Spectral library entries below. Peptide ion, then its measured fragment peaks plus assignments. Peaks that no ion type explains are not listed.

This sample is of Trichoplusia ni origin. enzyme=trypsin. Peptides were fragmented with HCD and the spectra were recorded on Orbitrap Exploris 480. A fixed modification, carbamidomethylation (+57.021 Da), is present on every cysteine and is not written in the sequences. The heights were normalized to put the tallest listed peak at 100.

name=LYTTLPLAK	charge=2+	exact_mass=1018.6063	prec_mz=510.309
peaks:
129.102(15.5) [y(1)-H2O]
130.086(8.4) [y(1)-NH3]
136.076(100.0) [Y immonium]
147.113(8.6) [y(1)]
175.108(1.4) [int(TT-CO)]
183.149(5.8) [int(LP-CO)]
185.092(5.1) [int(TT-H2O)]
200.139(2.3) [y(2)-H2O]
203.103(1.6) [int(TT)]
211.144(7.5) [int(LP)]
218.149(14.1) [y(2)]
237.123(1.6) [int(YT-CO)]
249.159(66.3) [a(2)]
265.119(2.4) [int(YT)]
277.154(12.2) [b(2)]
282.180(10.7) [int(PLA)]
298.177(4.5) [int(TTL-H2O)]
312.190(1.4) [int(TLP)]
316.188(1.4) [int(TTL)]
324.228(1.9) [int(LPL)]
331.234(2.7) [y(3)]
360.192(1.3) [b(3)-H2O]
378.202(2.3) [b(3)]
395.268(1.5) [int(LPLA)]
410.275(2.3) [y(4)-H2O]
413.241(2.3) [int(TTLP)]
428.286(73.8) [y(4)]
444.763(8.2) [y(8)-H2O^2]
461.239(2.0) [b(4)-H2O]
541.370(12.4) [y(5)]
574.328(1.1) [b(5)-H2O]
642.417(13.2) [y(6)]
725.454(2.1) [y(7)-H2O]
743.466(54.1) [y(7)]
888.518(8.6) [y(8)-H2O]
906.529(12.4) [y(8)]
Probability correct: 99%

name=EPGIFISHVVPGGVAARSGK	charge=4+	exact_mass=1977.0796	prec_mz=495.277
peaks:
120.081(23.4) [F immonium]
129.102(12.1) [y(1)-H2O]
130.087(5.2) [y(1)-NH3]
143.118(100.0) [int(GI-CO)]
147.113(6.0) [y(1)]
155.082(9.3) [int(PG)]
171.113(8.1) [int(GI)]
209.092(43.9) [b(2)-H2O]
212.103(8.8) [int(PGG)]
225.098(14.7) [int(SH)]
233.165(20.0) [int(IF-CO)]
261.160(4.9) [int(IF)]
295.173(13.6) [y(6)^2]
300.507(7.9) [y(10)^3]
311.172(7.2) [int(VPGG)]
320.171(4.1) [int(ISH-H2O)]
324.167(17.6) [int(SHV)]
338.182(5.0) [int(ISH)]
344.708(6.2) [y(7)^2]
373.219(6.9) [y(8)^2]
379.198(15.9) [b(4)-H2O]
412.240(7.6) [y(13)^3]
423.235(11.1) [int(SHVV)]
437.251(6.5) [int(ISHV)]
441.248(17.3) [y(14)^3]
450.256(74.7) [y(10)^2]
463.016(5.4) [y(19)^4]
463.266(4.0) [y(19)^4 13C]
478.943(3.9) [y(15)^3]
485.251(7.0) [int(FISH)]
499.791(10.6) [y(11)^2]
518.304(19.5) [y(5)]
527.966(21.0) [y(16)^3]
549.326(4.1) [y(12)^2]
589.342(72.1) [y(6)]
661.370(8.7) [y(14)^2]
688.411(7.3) [y(7)]
745.431(11.3) [y(8)]
791.451(5.6) [y(16)^2]
802.453(29.1) [y(9)]
863.442(4.7) [b(8)-H2O]
899.507(41.7) [y(10)]
962.506(4.6) [b(9)-H2O]
998.576(8.1) [y(11)]
1097.639(4.6) [y(12)]
Probability correct: 99%

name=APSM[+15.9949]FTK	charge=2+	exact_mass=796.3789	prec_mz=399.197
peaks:
120.081(11.7) [F immonium]
129.102(44.4) [y(1)-H2O]
130.087(21.3) [y(1)-NH3]
141.102(42.7) [a(2)]
147.113(43.4) [y(1)]
157.098(7.2) [int(PS-CO)]
169.097(9.2) [b(2)]
185.092(7.1) [int(PS)]
235.075(7.0) [int(SM[+15.9949])]
248.161(12.7) [y(2)]
331.680(48.0) [y(6)-CH4SO^2]
332.128(7.3) [int(PSM[+15.9949])]
354.674(5.8) [y(6)-H2O^2]
363.678(100.0) [y(6)^2]
395.229(22.3) [y(3)]
478.264(6.9) [y(4)-CH4SO]
542.262(9.7) [y(4)]
565.297(44.6) [y(5)-CH4SO]
629.296(75.3) [y(5)]
662.353(17.8) [y(6)-CH4SO]
726.351(24.0) [y(6)]
Probability correct: 99%

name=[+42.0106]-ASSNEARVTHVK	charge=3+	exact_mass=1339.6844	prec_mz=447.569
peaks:
129.102(22.4) [y(1)-H2O]
130.086(17.3) [y(1)-NH3]
147.076(11.8) [int(SS-CO)]
147.113(32.0) [y(1)]
157.061(2.6) [int(SS-H2O)]
175.071(7.8) [int(SS)]
183.076(3.1) [b(2)-H2O]
201.087(7.2) [b(2)]
209.139(2.6) [int(HV-CO)]
228.170(3.3) [y(2)-H2O]
237.135(3.8) [int(HV)]
246.181(24.7) [y(2)]
270.108(2.7) [b(3)-H2O]
383.240(5.1) [y(3)]
405.750(12.0) [y(7)^2]
441.564(7.1) [prec-H2O^3]
461.268(2.5) [y(8)-H2O^2]
470.272(6.8) [y(8)^2]
518.781(5.0) [y(9)-NH3^2]
527.294(32.9) [y(9)^2]
561.804(4.6) [y(10)-H2O^2]
562.300(6.4) [y(10)-NH3^2]
570.810(41.7) [y(10)^2]
605.320(12.2) [y(11)-H2O^2]
614.326(100.0) [y(11)^2]
810.495(4.6) [y(7)]
940.446(3.7) [b(9)-H2O]
Probability correct: 99%

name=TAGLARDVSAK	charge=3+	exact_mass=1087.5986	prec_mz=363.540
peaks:
129.066(2.6) [int(AG)]
129.102(41.9) [y(1)-H2O]
130.086(39.5) [y(1)-NH3]
143.118(16.0) [int(GL-CO)]
145.097(100.0) [a(2)]
147.113(40.1) [y(1)]
155.082(2.7) [b(2)-H2O]
171.113(4.6) [int(GL)]
173.092(22.8) [b(2)]
200.140(2.3) [y(2)-H2O]
218.150(13.0) [y(2)]
305.182(8.2) [y(3)]
373.712(8.1) [y(7)^2]
404.251(9.3) [y(4)]
430.253(6.3) [y(8)^2]
450.253(3.5) [y(9)-NH3^2]
458.764(67.5) [y(9)^2]
485.276(3.5) [y(10)-H2O^2]
494.282(34.9) [y(10)^2]
519.279(2.4) [y(5)]
658.353(2.9) [y(6)-NH3]
729.390(6.5) [y(7)-NH3]
746.416(9.0) [y(7)]
Probability correct: 99%